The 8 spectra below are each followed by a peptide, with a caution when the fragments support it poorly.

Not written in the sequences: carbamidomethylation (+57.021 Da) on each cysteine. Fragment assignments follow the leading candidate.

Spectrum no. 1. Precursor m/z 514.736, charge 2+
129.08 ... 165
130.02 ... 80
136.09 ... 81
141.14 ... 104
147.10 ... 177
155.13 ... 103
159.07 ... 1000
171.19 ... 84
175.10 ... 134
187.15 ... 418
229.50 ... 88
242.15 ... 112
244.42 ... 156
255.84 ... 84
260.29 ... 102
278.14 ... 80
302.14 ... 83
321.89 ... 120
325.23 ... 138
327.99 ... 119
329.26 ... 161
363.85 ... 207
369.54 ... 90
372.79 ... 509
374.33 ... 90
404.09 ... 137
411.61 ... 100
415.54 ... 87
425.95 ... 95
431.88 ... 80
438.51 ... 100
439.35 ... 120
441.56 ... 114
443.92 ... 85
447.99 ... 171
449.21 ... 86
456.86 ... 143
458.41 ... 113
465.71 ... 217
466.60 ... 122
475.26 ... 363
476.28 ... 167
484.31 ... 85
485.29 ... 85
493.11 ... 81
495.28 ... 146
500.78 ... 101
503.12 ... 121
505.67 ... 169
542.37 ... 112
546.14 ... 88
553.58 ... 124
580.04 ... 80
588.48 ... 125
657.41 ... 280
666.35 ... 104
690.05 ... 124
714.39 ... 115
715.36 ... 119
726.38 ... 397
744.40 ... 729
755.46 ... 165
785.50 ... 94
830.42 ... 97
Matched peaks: [(147.10, "y1 +K"), (260.29, "y2 +L"), (374.33, "y3 +N"), (475.26, "y4 +T"), (588.48, "y5 +L"), (755.46, "y6 +S(ph)"), (187.15, "b2 +DA"), (657.41, "y6-H3PO4"), (744.40, "y7-H3PO4"), (372.79, "y7-H3PO4++"), (159.07, "a2")]
Best hit: DASS(ph)LTNLK, 95%

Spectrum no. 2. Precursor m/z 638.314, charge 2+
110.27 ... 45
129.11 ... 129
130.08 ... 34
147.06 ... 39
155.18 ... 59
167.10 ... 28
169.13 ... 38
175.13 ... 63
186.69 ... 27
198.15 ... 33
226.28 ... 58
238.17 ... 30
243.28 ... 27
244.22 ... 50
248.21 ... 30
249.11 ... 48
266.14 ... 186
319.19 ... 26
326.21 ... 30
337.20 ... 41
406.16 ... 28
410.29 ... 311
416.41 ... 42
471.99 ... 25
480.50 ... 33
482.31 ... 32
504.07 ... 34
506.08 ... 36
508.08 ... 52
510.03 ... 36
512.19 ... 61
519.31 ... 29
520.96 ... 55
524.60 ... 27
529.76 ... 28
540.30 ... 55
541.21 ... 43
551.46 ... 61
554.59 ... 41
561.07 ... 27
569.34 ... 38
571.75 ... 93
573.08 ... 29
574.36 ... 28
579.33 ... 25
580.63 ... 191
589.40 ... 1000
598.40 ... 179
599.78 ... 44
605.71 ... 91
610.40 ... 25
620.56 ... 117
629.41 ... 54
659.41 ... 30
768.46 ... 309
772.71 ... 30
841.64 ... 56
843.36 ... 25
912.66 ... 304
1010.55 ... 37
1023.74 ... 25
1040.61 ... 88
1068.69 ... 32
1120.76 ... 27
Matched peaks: [(175.13, "y1 +R"), (416.41, "y3 +LK"), (659.41, "y5 +NE"), (1010.55, "y8 +AS(ph)I"), (266.14, "b2 +HQ"), (337.20, "b3 +A"), (504.07, "b4 +S(ph)"), (841.64, "y7-H3PO4"), (912.66, "y8-H3PO4"), (1040.61, "y9-H3PO4"), (248.21, "b2-H2O"), (249.11, "b2-NH3"), (319.19, "b3-H2O"), (406.16, "b4-H3PO4"), (519.31, "b5-H3PO4"), (843.36, "b7-NH3"), (238.17, "a2"), (589.40, "prec-H3PO4++")]
Best hit: HQAS(ph)INELKR, 99%

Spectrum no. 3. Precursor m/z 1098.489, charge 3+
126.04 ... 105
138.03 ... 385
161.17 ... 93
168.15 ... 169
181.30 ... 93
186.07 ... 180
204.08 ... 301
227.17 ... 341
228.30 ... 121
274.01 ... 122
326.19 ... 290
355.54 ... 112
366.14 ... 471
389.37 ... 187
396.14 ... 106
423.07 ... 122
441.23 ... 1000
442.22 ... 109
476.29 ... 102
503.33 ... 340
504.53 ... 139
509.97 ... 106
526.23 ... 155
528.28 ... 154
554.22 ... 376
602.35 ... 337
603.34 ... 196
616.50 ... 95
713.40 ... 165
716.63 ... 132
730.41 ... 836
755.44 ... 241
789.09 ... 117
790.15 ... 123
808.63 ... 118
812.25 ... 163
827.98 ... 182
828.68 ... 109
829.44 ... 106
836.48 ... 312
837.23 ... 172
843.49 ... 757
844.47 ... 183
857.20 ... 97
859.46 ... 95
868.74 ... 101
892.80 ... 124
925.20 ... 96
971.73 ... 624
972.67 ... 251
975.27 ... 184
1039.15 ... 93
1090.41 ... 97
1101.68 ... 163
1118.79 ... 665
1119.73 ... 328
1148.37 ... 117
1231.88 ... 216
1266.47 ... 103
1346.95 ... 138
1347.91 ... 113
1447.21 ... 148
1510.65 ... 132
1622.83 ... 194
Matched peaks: none made
Best hit: no reliable match

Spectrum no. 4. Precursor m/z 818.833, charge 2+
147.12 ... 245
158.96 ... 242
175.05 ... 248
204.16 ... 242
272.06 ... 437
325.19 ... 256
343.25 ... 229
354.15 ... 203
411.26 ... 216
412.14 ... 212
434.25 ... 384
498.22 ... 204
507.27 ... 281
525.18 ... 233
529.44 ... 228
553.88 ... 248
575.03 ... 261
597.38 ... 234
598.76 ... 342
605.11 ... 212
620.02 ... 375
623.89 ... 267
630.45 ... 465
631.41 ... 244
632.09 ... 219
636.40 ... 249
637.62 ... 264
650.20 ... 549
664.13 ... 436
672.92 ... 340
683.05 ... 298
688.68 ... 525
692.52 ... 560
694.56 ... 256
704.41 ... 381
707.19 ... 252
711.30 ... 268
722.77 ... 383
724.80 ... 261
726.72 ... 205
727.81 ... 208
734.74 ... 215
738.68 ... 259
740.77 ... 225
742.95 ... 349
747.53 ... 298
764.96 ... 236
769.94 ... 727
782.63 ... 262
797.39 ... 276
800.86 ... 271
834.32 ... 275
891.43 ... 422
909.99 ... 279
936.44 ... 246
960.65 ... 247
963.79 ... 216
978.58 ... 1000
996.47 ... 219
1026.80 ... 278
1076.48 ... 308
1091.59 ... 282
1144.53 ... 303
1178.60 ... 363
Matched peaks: [(147.12, "y1 +K"), (204.16, "y2 +G"), (434.25, "y4 +TE"), (650.20, "y6 +SE"), (1076.48, "y10"), (158.96, "b2 +AS"), (834.32, "y8-H3PO4"), (891.43, "y9-H3PO4"), (978.58, "y10-H3PO4"), (1091.59, "y11-H3PO4"), (1178.60, "y12-H3PO4"), (343.25, "b4-H2O"), (630.45, "b7-H2O"), (769.94, "prec-H3PO4++"), (631.41, "b7-H2O M+1")]
Best hit: ASTTSLSGS(ph)DSETEGK, 75%; alternatively ASTTSLS(ph)GSDSETEGK, 10%; alternatively ASTTSLSGSDS(ph)ETEGK, 10%

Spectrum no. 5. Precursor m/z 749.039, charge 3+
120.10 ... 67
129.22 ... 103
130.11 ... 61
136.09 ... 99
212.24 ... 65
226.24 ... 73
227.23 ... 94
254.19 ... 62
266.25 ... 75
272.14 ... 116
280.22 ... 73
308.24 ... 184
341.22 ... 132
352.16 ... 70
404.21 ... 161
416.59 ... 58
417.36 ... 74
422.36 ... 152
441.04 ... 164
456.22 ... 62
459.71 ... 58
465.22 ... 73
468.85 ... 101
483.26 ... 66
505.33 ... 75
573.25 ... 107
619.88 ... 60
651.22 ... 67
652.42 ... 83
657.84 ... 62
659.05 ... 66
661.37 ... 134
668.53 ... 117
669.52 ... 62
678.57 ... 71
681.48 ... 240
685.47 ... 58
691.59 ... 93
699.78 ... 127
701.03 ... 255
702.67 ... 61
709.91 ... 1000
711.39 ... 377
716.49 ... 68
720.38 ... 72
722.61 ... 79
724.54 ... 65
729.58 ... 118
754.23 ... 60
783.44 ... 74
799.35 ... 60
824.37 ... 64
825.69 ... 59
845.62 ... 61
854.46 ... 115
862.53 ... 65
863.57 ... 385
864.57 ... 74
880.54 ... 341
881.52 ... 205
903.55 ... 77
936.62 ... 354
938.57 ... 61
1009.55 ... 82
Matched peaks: none made
Best hit: no reliable match

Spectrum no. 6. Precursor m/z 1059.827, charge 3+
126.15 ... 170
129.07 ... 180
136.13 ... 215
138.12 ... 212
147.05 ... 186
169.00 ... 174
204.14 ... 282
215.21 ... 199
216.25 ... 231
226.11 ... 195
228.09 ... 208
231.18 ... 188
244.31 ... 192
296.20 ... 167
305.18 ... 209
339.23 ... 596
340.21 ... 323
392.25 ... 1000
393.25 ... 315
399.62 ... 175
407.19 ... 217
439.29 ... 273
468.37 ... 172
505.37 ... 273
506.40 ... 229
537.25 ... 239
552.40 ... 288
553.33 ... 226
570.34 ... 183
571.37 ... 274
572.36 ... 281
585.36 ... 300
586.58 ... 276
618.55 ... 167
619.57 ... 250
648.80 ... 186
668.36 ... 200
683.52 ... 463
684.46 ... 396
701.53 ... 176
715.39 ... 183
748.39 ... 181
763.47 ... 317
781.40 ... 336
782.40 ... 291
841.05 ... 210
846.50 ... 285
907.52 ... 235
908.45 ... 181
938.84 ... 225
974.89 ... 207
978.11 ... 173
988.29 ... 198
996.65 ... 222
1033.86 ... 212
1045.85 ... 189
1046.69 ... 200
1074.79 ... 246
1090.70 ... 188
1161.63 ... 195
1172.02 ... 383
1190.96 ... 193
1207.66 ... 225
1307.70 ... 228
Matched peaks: [(147.05, "y1 +K"), (305.18, "y3 +GT"), (392.25, "y4 +S"), (505.37, "y5 +I"), (618.55, "y6 +L"), (907.52, "y9 +SSD"), (1161.63, "y11 +S(ph)S"), (216.25, "b2 +SK"), (668.36, "b6"), (781.40, "b7 +L"), (231.18, "y2-NH3"), (715.39, "y7-H2O"), (1207.66, "y13-H3PO4"), (537.25, "b5-H2O"), (570.34, "b6-H3PO4"), (683.52, "b7-H3PO4"), (846.50, "b8-H3PO4"), (763.47, "b13++ or b7-H2O"), (136.13, "immonium Y"), (393.25, "y4 M+1")]
Best hit: SKS(ph)ATLLYDQPLQVFTGSS(ph)SSSDLISGTK, 20%; alternatively SKS(ph)ATLLYDQPLQVFTGSSS(ph)SSDLISGTK, 15%; alternatively S(ph)KSATLLYDQPLQVFTGSSS(ph)SSDLISGTK, 10%; alternatively SKS(ph)ATLLYDQPLQVFTGS(ph)SSSSDLISGTK, 10%; alternatively something else, 45%

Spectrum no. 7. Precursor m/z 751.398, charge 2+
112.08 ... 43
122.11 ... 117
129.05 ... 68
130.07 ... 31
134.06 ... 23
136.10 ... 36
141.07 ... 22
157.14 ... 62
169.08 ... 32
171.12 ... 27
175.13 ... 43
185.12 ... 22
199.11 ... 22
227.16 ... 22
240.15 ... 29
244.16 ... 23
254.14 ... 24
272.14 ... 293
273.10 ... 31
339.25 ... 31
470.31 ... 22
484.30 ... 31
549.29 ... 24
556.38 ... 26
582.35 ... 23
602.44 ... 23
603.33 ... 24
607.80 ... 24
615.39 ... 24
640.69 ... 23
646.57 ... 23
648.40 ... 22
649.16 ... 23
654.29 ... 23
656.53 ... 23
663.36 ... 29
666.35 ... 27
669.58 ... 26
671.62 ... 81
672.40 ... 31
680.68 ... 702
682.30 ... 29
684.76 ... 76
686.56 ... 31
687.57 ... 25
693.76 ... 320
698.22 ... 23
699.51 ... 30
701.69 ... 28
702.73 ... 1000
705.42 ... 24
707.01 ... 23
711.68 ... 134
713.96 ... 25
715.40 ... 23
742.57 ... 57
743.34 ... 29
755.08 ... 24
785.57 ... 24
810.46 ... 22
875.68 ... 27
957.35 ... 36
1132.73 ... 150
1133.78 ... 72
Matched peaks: none made
Best hit: no confident match

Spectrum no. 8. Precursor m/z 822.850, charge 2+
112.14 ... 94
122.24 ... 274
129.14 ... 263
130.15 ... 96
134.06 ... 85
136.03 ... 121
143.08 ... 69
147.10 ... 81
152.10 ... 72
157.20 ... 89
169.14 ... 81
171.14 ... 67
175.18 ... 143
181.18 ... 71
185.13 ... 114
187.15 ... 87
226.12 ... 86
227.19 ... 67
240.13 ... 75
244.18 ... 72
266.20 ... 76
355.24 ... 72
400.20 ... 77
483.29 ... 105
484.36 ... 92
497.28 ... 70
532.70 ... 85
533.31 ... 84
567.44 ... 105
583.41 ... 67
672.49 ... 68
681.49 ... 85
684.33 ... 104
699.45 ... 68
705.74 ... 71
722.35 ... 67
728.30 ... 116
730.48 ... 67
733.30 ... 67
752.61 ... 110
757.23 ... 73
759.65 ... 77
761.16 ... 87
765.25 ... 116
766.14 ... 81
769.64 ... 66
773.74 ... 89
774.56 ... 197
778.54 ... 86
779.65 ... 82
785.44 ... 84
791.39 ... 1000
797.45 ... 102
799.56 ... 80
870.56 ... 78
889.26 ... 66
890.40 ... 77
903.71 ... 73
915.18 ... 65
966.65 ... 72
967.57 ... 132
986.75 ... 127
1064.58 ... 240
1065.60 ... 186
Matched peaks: [(175.18, "y1 +R"), (583.41, "y5"), (684.33, "y6 +T"), (799.56, "y7 +D"), (400.20, "y7++"), (870.56, "y8 +A"), (967.57, "y9 +P"), (1064.58, "y10 +P"), (185.13, "b2 +SP"), (244.18, "y2-H2O"), (567.44, "y11-H3PO4++"), (730.48, "y14-H3PO4++"), (483.29, "b5-H3PO4"), (157.20, "a2 or y1-H2O"), (1065.60, "y10 M+1")]
Best hit: SPTQS(ph)PPADTSFSSR, 90%; alternatively SPT(ph)QSPPADTSFSSR, 5%

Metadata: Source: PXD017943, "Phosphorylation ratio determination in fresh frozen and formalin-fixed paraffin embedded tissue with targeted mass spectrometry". The origin of the sample is Homo sapiens. Instrument used: Orbitrap Fusion Lumos. The fragment scans are low resolution (about ±0.5 m/z).